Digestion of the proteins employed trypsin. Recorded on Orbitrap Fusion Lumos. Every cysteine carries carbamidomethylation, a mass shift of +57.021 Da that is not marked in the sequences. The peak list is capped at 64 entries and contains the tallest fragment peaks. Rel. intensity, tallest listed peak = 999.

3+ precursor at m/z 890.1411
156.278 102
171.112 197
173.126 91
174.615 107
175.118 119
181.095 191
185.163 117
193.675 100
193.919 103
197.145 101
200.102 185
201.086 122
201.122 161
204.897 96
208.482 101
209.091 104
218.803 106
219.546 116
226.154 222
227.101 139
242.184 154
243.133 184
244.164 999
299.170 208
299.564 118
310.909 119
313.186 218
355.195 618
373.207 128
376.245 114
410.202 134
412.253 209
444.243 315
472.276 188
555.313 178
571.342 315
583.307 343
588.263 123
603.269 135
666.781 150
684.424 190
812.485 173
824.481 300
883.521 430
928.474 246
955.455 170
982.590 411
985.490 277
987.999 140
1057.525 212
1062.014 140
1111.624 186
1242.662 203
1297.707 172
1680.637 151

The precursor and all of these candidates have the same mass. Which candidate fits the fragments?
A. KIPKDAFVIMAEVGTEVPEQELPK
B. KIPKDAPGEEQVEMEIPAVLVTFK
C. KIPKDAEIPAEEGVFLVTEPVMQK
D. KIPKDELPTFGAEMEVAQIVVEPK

D = KIPKDELPTFGAEMEVAQIVVEPK. The matched b and y ions number 2 for A, 1 for B, 1 for C and 13 for D.

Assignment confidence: near certain
Assignments:
mz,ion
244.164,y2
373.207,y3
472.276,y4
571.342,y5
684.424,y6
812.485,y7
883.521,y8
982.590,y9
1111.624,y10
1242.662,y11
242.184,b2
824.481,b7
1297.707,b12
226.154,y2-H2O
355.195,y3-H2O
171.112,int VA
200.102,int AQ
201.086,int AE
209.091,int EP-H2O
227.101,int EP
243.133,int EL
299.170,int VAQ
313.186,int AQI
412.253,int VAQI
583.307,int PKDEL